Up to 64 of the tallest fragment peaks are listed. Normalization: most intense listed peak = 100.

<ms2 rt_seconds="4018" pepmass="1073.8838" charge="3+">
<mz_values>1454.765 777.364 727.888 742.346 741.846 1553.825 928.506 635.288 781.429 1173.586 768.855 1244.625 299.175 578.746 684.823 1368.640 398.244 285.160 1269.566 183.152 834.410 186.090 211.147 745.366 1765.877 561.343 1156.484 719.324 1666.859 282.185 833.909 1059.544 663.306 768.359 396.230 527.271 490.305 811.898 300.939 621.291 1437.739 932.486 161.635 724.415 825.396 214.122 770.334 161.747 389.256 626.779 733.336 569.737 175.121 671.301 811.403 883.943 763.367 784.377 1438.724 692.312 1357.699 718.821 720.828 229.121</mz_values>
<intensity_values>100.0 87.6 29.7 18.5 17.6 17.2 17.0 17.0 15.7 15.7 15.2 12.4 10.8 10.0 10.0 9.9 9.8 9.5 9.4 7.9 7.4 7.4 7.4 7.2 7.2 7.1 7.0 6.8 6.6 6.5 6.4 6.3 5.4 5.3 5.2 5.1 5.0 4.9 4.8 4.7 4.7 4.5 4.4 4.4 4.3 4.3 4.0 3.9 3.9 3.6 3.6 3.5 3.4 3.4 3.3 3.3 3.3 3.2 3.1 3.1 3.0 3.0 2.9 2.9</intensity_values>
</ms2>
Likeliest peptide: VEGM[Oxidation]EAHGNSQIVNAIVPLANMFGYATTLR
Estimated probability: 0.99
Other contenders: none
Matched intensity: 87%
Bonds covered: 19 of 29
Neutral mass: 3218.630 Da
Order not shown by the fragments: V1-E2, G3-Q11, T28-L29
Marked peaks: 175.12 = y1 | 183.15 = int PL-CO | 186.09 = int NA | 211.15 = int PL | 214.12 = int VN | 229.12 = b2 | 282.19 = int PLA | 285.16 = int VNA | 299.18 = int NAI | 389.26 = y3 | 396.23 = int PLAN | 398.24 = int IVNA | 490.31 = y4 | 527.27 = int PLANM | 561.34 = y5 | 569.74 = b11-H2O++ | 578.75 = b11++ | 626.78 = b12-NH3++ | 635.29 = b12++ | 684.82 = b13++ | 724.42 = y6 | 727.89 = y13++ | 733.34 = b14-NH3++ | 741.85 = b14++ | 742.35 = b14++ M+1 | 768.36 = b15-H2O++ | 768.86 = b15-NH3++ | 777.36 = b15++ | 781.43 = y7 | 825.40 = b16-NH3++ | 833.91 = b16++ | 834.41 = b16++ M+1 | 928.51 = y8 | 1059.54 = y9 | 1156.48 = b11 | 1173.59 = y10 | 1244.63 = y11 | 1269.57 = b12 | 1357.70 = y12 | 1368.64 = b13 | 1437.74 = y13-NH3 | 1454.77 = y13 | 1553.83 = y14 | 1765.88 = b17

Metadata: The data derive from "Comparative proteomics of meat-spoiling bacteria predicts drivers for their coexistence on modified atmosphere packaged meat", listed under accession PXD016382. Sample details: material: bacterial cells; medium: meat simulation medium; time: exponential growth phase. Protein cleavage by trypsin. The instrument in this experiment was Q Exactive HF-X; ions were fragmented by HCD.